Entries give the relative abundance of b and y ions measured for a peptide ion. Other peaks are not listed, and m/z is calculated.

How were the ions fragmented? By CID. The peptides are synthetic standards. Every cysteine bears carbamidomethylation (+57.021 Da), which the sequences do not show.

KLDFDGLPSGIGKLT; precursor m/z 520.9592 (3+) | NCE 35
Masse 233.1496, Int. 20 y2
Masse 294.6894, Int. 20 y6^2+
Masse 357.2133, Int. 10 b3
Masse 361.2445, Int. 20 y3
Masse 386.7318, Int. 989 y8^2+
Masse 395.2107, Int. 70 b7^2+
Masse 418.2660, Int. 210 y4
Masse 443.2738, Int. 20 y9^2+
Masse 443.7371, Int. 70 b8^2+
Masse 471.7846, Int. 20 y10^2+
Masse 487.2531, Int. 100 b9^2+
Masse 504.2816, Int. 120 b4
Masse 531.3501, Int. 60 y5
Masse 572.3058, Int. 130 b11^2+
Masse 588.3715, Int. 100 y6
Masse 600.8166, Int. 30 b12^2+
Masse 619.3086, Int. 20 b5
Masse 660.3457, Int. 10 y13^2+
Masse 664.8641, Int. 110 b13^2+
Masse 675.4036, Int. 90 y7
Masse 676.3301, Int. 170 b6
Masse 716.8878, Int. 20 y14^2+
Masse 721.4061, Int. 460 b14^2+
Masse 772.4564, Int. 100 y8
Masse 789.4141, Int. 999 b7
Masse 1030.5204, Int. 20 b10

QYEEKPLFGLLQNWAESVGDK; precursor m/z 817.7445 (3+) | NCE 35
Masse 253.1345, Int. 34 y5^2+
Masse 262.1397, Int. 34 y2
Masse 292.1292, Int. 34 b2
Masse 319.1612, Int. 362 y3
Masse 388.1847, Int. 34 b6^2+
Masse 418.2296, Int. 103 y4
Masse 421.1718, Int. 17 b3
Masse 446.2140, Int. 52 y8^2+
Masse 503.2354, Int. 69 y9^2+
Masse 505.2617, Int. 482 y5
Masse 518.2609, Int. 17 b8^2+
Masse 546.7717, Int. 17 b9^2+
Masse 550.2144, Int. 86 b4
Masse 567.2647, Int. 138 y10^2+
Masse 603.3137, Int. 224 b10^2+
Masse 623.8068, Int. 207 y11^2+
Masse 634.3043, Int. 431 y6
Masse 659.8557, Int. 465 b11^2+
Masse 678.3093, Int. 86 b5
Masse 680.3488, Int. 69 y12^2+
Masse 705.3414, Int. 982 y7
Masse 708.8595, Int. 86 y13^2+
Masse 723.8850, Int. 207 b12^2+
Masse 775.3621, Int. 103 b6
Masse 780.9065, Int. 172 b13^2+
Masse 782.3937, Int. 207 y14^2+
Masse 873.9461, Int. 413 b14^2+
Masse 887.4622, Int. 276 y16^2+
Masse 888.4462, Int. 103 b7
Masse 891.4207, Int. 568 y8
Masse 909.4647, Int. 138 b15^2+
Masse 951.5096, Int. 121 y17^2+
Masse 973.9860, Int. 379 b16^2+
Masse 1005.4636, Int. 999 y9
Masse 1016.0309, Int. 258 y18^2+
Masse 1017.5020, Int. 103 b17^2+
Masse 1035.5145, Int. 121 b8
Masse 1067.0363, Int. 327 b18^2+
Masse 1080.5522, Int. 413 y19^2+
Masse 1092.5360, Int. 52 b9
Masse 1095.5470, Int. 138 b19^2+
Masse 1133.5222, Int. 740 y10
Masse 1153.0604, Int. 155 b20^2+
Masse 1162.0839, Int. 69 y20^2+
Masse 1205.6201, Int. 86 b10
Masse 1246.6062, Int. 190 y11
Masse 1318.7042, Int. 86 b11
Masse 1416.7118, Int. 69 y13
Masse 1446.7627, Int. 17 b12

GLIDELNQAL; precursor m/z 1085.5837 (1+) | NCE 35
Masse 399.2238, Int. 10 b4
Masse 445.2405, Int. 40 y4
Masse 528.2664, Int. 60 b5
Masse 558.3246, Int. 40 y5
Masse 641.3505, Int. 120 b6
Masse 687.3672, Int. 30 y6
Masse 755.3934, Int. 100 b7
Masse 802.3941, Int. 40 y7
Masse 883.4520, Int. 450 b8
Masse 915.4782, Int. 40 y8
Masse 954.4891, Int. 999 b9

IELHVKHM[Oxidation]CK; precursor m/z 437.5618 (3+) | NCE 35
Masse 243.1339, Int. 140 b2
Masse 296.1225, Int. 40 y4^2+
Masse 360.1700, Int. 30 y5^2+
Masse 409.7042, Int. 50 y6^2+
Masse 429.2532, Int. 20 b7^2+
Masse 454.1789, Int. 10 y3
Masse 478.2337, Int. 130 y7^2+
Masse 493.2769, Int. 10 b4
Masse 502.7709, Int. 60 b8^2+
Masse 534.7757, Int. 999 y8^2+
Masse 582.7863, Int. 10 b9^2+
Masse 591.2378, Int. 110 y4
Masse 592.3453, Int. 50 b5
Masse 599.2970, Int. 360 y9^2+
Masse 719.3327, Int. 10 y5
Masse 720.4403, Int. 20 b6
Masse 818.4011, Int. 10 y6

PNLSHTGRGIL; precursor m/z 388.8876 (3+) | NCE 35
Masse 212.1030, Int. 187 b2
Masse 275.1426, Int. 250 b5^2+
Masse 308.6925, Int. 125 y6^2+
Masse 325.6665, Int. 125 b6^2+
Masse 377.2219, Int. 687 y7^2+
Masse 412.2191, Int. 187 b4
Masse 420.7379, Int. 125 y8^2+
Masse 477.2800, Int. 624 y9^2+
Masse 515.3300, Int. 125 y5
Masse 517.2805, Int. 312 b10^2+
Masse 534.3015, Int. 999 y10^2+
Masse 616.3777, Int. 187 y6